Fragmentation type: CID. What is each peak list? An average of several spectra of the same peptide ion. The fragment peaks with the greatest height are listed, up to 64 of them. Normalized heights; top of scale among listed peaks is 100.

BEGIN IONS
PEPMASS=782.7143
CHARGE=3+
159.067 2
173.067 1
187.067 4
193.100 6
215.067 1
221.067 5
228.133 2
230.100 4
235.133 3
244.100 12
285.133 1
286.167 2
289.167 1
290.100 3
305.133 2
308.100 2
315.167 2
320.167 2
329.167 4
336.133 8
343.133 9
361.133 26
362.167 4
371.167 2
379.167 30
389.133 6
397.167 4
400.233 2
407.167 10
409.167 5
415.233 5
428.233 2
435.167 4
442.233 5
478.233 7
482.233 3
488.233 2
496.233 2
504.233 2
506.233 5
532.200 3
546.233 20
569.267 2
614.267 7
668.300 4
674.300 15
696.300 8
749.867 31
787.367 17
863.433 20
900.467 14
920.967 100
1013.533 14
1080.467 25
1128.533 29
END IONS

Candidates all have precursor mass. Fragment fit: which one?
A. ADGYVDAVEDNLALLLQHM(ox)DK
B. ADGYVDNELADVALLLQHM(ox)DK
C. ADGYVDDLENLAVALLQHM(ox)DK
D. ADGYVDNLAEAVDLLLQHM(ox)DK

Best fit: D
Matched b and y fragment ions: 12 for A, 12 for B, 11 for C and 14 for D.

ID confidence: confident, 99%
What each peak is:
409.17	y3
546.23	y4
674.30	y5
787.37	y6
900.47	y7
1013.53	y8
1128.53	y9
749.87	y13++
863.43	y15++
920.97	y16++
187.07	b2
244.10	b3
407.17	b4
506.23	b5
482.23	y4-CH4SO
442.23	y7-NH3++
389.13	b4-H2O
488.23	b5-H2O
478.23	a5
228.13	int. NL